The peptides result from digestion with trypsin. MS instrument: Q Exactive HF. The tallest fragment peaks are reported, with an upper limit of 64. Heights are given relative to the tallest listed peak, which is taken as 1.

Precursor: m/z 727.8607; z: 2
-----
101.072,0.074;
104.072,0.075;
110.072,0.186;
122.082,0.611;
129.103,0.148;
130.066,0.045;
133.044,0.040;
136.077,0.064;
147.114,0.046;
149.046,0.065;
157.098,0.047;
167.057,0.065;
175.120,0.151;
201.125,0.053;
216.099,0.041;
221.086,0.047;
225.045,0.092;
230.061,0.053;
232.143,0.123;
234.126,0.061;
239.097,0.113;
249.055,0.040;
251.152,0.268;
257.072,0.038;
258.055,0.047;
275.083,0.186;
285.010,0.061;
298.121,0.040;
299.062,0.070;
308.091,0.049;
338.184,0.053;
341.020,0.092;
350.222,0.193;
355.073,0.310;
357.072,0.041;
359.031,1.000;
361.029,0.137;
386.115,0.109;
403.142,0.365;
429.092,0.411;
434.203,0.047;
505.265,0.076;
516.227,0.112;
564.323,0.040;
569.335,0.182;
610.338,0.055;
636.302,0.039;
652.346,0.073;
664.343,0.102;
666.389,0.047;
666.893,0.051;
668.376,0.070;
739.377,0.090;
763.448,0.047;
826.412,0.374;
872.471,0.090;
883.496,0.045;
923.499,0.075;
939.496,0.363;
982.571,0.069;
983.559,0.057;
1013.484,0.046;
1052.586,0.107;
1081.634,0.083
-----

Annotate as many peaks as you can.
175.120 → y1 +R
338.184 → y2 +Y
652.346 → y6
739.377 → y7 +S
826.412 → y8 +S
939.496 → y9 +I
1052.586 → y10 +I
275.083 → b2 +C[+57.0215]N
403.142 → b3 +Q
516.227 → b4 +I
257.072 → b2-18
258.055 → b2-17
386.115 → b3-17
133.044 → a1
101.072 → immonium Q
136.077 → immonium Y

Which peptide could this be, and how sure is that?
C[+57.0215]NQIISSGGVTYR
Conf.: 99%

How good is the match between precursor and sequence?
The theoretical m/z is 727.8565, which gives an error of +5.8 ppm.

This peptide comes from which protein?
Putative adaptor protein enigma (A0A4D5RB12, Ixodes scapularis), residues 489 to 501 (not unique: other genes encoding it, 1).

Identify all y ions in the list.
y1, y2, y6, y7, y8, y9 and y10.

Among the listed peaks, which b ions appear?
b2, b3 and b4.